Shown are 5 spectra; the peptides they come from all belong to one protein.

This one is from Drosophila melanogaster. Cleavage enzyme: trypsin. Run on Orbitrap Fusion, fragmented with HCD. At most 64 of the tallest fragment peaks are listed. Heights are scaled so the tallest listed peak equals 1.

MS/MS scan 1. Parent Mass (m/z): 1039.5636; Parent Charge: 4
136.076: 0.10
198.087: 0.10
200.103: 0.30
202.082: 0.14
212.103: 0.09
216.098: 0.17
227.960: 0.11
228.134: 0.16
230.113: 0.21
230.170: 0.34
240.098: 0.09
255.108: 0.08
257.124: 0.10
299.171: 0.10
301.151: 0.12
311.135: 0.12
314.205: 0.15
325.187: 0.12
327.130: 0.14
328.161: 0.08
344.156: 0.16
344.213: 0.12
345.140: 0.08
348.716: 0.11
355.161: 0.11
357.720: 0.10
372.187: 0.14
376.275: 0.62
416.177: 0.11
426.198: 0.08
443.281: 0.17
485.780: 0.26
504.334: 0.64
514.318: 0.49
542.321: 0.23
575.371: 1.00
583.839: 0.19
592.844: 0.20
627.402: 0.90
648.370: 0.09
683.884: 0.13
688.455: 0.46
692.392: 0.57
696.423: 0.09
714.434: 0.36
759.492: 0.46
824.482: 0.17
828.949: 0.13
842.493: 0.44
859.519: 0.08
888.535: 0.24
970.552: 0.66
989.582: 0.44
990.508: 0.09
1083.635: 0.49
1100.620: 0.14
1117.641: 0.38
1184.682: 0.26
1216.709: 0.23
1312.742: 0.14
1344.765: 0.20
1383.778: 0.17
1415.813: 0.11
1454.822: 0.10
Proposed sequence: (+229.16)-NVALSQQLTQAANSAVQATAAQSEQAQVQTEALAQK(+229.16)
Match confidence: fairly high
Peak labels:
mz,ion
198.087,int. SQ-H2O
200.103,int. QA
202.082,int. NS
212.103,int. TQ-H2O
216.098,int. SQ
228.134,int. VQ
230.113,int. TQ
230.170,intact tag
257.124,int. QQ
299.171,int. AVQ
301.151,int. TQA
327.130,int. QSE-H2O
328.161,int. QAQ
344.156,int. SQQ
344.213,b(1)+
345.140,int. QSE
372.187,int. TQAA
376.275,y(1)+
416.177,int. AQSE
443.281,b(2)+
504.334,y(2)+
514.318,b(3)+
575.371,y(3)+
627.402,b(4)+
688.455,y(4)+
696.423,b(5)-H2O+
714.434,b(5)+
759.492,y(5)+
824.482,b(6)-H2O+
842.493,b(6)+
888.535,y(6)+
970.552,b(7)+
989.582,y(7)+
1083.635,b(8)+
1100.620,y(8)-NH3+
1117.641,y(8)+
1184.682,b(9)+
1216.709,y(9)+
1312.742,b(10)+
1344.765,y(10)+
1383.778,b(11)+
1415.813,y(11)+
1454.822,b(12)+

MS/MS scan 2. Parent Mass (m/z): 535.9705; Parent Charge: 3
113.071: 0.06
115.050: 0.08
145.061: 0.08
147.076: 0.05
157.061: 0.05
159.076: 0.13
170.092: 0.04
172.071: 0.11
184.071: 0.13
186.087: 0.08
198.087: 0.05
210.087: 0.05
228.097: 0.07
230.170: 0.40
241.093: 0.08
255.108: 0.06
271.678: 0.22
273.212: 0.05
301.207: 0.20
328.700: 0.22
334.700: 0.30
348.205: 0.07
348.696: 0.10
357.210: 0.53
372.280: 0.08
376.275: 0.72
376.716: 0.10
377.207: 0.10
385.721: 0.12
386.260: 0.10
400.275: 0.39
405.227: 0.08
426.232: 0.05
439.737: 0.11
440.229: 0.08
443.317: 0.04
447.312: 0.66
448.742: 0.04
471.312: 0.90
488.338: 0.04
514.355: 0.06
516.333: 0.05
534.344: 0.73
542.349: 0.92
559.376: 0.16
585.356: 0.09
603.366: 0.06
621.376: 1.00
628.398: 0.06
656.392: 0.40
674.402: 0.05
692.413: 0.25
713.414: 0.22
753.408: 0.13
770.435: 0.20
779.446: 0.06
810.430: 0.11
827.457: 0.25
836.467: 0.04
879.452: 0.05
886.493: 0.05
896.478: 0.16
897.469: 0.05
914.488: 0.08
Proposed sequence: (+229.16)-AVAANGGGSASSAK(+229.16)
Match confidence: high
Peak labels:
mz,ion
115.050,int. GG
145.061,int. GS
159.076,int. SA
172.071,int. NG
186.087,int. AN
230.170,intact tag
273.212,a(1)+
301.207,b(1)+
372.280,a(2)+
376.275,y(1)+
400.275,b(2)+
443.317,a(3)+
447.312,y(2)+
471.312,b(3)+
514.355,a(4)+
516.333,y(3)-H2O+
534.344,y(3)+
542.349,b(4)+
603.366,y(4)-H2O+
621.376,y(4)+
628.398,a(5)+
656.392,b(5)+
674.402,y(5)-H2O+
692.413,y(5)+
713.414,b(6)+
753.408,b(7)-NH3+
770.435,b(7)+
779.446,y(6)+
810.430,b(8)-NH3+
827.457,b(8)+
836.467,y(7)+
886.493,a(9)+
896.478,b(9)-H2O+
897.469,b(9)-NH3+
914.488,b(9)+

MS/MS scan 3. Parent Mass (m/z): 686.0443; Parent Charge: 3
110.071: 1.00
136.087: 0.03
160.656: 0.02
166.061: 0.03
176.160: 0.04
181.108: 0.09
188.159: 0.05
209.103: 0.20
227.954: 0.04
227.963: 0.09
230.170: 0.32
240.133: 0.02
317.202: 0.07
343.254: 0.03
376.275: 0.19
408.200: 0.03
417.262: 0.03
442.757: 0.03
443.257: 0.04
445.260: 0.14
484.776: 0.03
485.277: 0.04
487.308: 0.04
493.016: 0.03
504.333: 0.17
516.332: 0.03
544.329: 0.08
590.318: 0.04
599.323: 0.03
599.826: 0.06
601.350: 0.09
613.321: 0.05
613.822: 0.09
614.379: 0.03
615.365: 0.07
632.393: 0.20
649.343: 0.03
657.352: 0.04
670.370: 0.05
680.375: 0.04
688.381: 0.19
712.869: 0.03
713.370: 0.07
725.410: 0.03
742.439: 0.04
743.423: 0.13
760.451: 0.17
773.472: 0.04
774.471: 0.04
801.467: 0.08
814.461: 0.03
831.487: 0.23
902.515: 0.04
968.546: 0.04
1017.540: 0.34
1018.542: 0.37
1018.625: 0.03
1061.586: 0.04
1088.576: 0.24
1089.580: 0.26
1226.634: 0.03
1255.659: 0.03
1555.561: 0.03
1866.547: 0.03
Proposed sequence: (+229.16)-SQVGSLTDAHAQQQK(+229.16)
Match confidence: high
Peak labels:
mz,ion
110.071,imm. H
181.108,int. AH-CO
209.103,int. AH
230.170,intact tag
317.202,b(1)+
376.275,y(1)+
408.200,int. AHAQ
417.262,a(2)+
445.260,b(2)+
484.776,y(6)++
487.308,y(2)-NH3+
504.333,y(2)+
516.332,a(3)+
544.329,b(3)+
601.350,b(4)+
613.321,b(10)++
614.379,y(3)-H2O+
615.365,y(3)-NH3+
632.393,y(3)+
670.370,b(5)-H2O+
688.381,b(5)+
712.869,b(12)++
742.439,y(4)-H2O+
743.423,y(4)-NH3+
760.451,y(4)+
773.472,a(6)+
801.467,b(6)+
814.461,y(5)-NH3+
831.487,y(5)+
902.515,b(7)+
968.546,y(6)+
1017.540,b(8)+
1018.542,b(8)+ isotope
1088.576,b(9)+
1089.580,b(9)+ isotope
1255.659,y(9)+

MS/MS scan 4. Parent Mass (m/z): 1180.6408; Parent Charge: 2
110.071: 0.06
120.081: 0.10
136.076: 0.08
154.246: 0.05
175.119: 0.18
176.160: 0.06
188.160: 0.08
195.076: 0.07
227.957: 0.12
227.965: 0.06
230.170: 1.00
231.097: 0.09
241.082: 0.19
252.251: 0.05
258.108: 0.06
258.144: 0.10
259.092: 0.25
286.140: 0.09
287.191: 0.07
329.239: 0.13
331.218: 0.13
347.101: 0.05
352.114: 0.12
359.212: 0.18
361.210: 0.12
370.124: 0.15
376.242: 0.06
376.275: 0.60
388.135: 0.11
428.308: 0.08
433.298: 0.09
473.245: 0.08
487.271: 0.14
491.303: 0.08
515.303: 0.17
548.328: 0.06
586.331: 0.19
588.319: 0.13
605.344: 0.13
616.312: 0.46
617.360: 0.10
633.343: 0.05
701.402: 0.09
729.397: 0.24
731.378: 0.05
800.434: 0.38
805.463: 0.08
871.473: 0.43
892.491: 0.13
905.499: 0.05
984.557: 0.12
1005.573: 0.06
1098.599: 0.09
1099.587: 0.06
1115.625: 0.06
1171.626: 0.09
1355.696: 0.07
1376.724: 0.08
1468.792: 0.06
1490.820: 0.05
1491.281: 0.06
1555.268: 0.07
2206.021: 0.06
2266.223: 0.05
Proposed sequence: (+229.16)-EQELAALNQELSSLNDK(+229.16)
Match confidence: high
Peak labels:
mz,ion
230.170,intact tag
258.108,int. QE
331.218,a(1)+
359.212,b(1)+
376.275,y(1)+
487.271,b(2)+
491.303,y(2)+
588.319,a(3)+
605.344,y(3)+
616.312,b(3)+
701.402,y(4)-NH3+
729.397,b(4)+
800.434,b(5)+
805.463,y(5)+
871.473,b(6)+
892.491,y(6)+
984.557,b(7)+
1005.573,y(7)+
1098.599,b(8)+
1171.626,prec-H2O++
1355.696,b(10)+
1376.724,y(10)+
1468.792,b(11)+

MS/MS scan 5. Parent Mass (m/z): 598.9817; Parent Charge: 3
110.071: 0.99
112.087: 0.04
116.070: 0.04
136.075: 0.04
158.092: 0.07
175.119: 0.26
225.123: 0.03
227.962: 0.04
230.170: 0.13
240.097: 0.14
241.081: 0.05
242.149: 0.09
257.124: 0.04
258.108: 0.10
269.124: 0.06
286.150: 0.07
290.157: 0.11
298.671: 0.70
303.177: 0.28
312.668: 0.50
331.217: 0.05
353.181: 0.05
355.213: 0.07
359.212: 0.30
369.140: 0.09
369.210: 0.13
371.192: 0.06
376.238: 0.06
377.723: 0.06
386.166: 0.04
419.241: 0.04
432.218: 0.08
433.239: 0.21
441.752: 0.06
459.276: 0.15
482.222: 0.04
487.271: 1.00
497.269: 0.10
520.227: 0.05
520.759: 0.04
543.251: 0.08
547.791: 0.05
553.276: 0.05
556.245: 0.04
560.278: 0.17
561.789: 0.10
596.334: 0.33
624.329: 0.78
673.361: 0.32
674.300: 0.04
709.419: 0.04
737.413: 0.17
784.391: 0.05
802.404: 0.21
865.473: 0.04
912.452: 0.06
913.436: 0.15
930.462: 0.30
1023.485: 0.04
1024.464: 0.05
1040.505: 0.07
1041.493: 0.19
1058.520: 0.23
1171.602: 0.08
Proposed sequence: (+229.16)-EQHLQQELQEQR
Match confidence: high
Peak labels:
mz,ion
110.071,imm. H
112.087,imm. R-NH3
158.092,y(1)-NH3+
175.119,y(1)+
230.170,intact tag
240.097,int. QE-H2O
242.149,int. LQ
257.124,int. QQ
258.108,int. QE
286.150,y(2)-NH3+
303.177,y(2)+
312.668,b(3)++
331.217,a(1)+
353.181,int. QEL-H2O
359.212,b(1)+
369.210,b(4)++
371.192,int. QEL
386.166,int. QQE
432.218,y(3)+
433.239,b(5)++
459.276,a(2)+
487.271,b(2)+
497.269,b(6)++
520.759,y(8)-H2O++
543.251,y(4)-NH3+
553.276,b(7)-NH3++
560.278,y(4)+
561.789,b(7)++
596.334,a(3)+
624.329,b(3)+
673.361,y(5)+
709.419,a(4)+
737.413,b(4)+
784.391,y(6)-H2O+
802.404,y(6)+
865.473,b(5)+
912.452,y(7)-H2O+
913.436,y(7)-NH3+
930.462,y(7)+
1040.505,y(8)-H2O+
1041.493,y(8)-NH3+
1058.520,y(8)+
1171.602,y(9)+

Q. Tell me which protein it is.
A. Aluminum tubes, isoform G (alt, Q960Y8).

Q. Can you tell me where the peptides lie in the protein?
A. EQELAALNQELSSLNDK (403-419), NVALSQQLTQAANSAVQATAAQSEQAQVQTEALAQK (553-588), SQVGSLTDAHAQQQK (597-611), EQHLQQELQEQR (634-645), AVAANGGGSASSAK (694-707).

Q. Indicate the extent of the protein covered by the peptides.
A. The coverage comes to 94 of 874 residues, or 11%.